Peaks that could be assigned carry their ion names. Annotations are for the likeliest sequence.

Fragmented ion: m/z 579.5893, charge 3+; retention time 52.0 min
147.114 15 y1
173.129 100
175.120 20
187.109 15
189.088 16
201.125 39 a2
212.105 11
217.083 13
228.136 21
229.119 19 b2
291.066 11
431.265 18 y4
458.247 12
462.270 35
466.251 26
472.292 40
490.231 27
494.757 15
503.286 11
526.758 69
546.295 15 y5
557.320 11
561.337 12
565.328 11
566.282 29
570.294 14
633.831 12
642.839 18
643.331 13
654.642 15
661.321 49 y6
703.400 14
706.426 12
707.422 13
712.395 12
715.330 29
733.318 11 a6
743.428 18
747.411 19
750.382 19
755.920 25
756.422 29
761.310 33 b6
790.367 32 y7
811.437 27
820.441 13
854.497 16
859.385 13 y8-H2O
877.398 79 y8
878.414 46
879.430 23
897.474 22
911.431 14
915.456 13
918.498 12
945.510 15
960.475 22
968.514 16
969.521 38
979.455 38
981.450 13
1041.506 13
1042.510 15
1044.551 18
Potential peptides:
* VELEC(+58.01)EVSEDDANVK	99%
Modified residues: carboxymethylation on C5
Monoisotopic mass: 1735.7458 Da
Intensity explained: 22%
Bond coverage: 8 of 14

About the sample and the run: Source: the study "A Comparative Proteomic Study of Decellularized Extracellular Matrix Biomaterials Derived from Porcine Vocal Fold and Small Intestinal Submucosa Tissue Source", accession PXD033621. The sample was obtained from Sus scrofa. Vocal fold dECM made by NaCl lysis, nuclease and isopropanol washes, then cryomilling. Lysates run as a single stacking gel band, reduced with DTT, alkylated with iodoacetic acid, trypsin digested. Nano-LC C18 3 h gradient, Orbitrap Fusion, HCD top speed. Protein digestion was performed with trypsin. Spectra from Orbitrap Fusion.